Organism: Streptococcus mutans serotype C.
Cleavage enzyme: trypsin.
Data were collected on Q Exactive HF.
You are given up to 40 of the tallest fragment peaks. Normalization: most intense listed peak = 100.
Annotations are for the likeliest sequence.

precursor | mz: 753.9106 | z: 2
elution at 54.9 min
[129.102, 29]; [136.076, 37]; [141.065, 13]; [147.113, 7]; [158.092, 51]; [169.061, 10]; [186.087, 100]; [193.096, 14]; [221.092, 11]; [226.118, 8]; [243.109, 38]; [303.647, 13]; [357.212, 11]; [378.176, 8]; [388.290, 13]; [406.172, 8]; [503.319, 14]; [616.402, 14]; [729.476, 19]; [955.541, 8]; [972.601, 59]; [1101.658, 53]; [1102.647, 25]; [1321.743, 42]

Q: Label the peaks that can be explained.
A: 186.087 -> b2; 972.601 -> y9; 1101.658 -> y10; 158.092 -> a2; 1321.743 -> y12; 243.109 -> b3; 136.076 -> Y immonium; 129.102 -> y1-H2O; 616.402 -> y5; 193.096 -> int(GY-CO); 503.319 -> y4; 388.290 -> y3; 221.092 -> int(GY); 357.212 -> int(IDK); 169.061 -> b2-NH3; 406.172 -> b4; 378.176 -> a4; 147.113 -> y1

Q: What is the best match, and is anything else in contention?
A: NAGYEGSVIIDKLK
Match confidence: 99%
Alternatives: nothing close

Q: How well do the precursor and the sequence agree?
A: The expected m/z is 753.9118, making the error -1.5 ppm.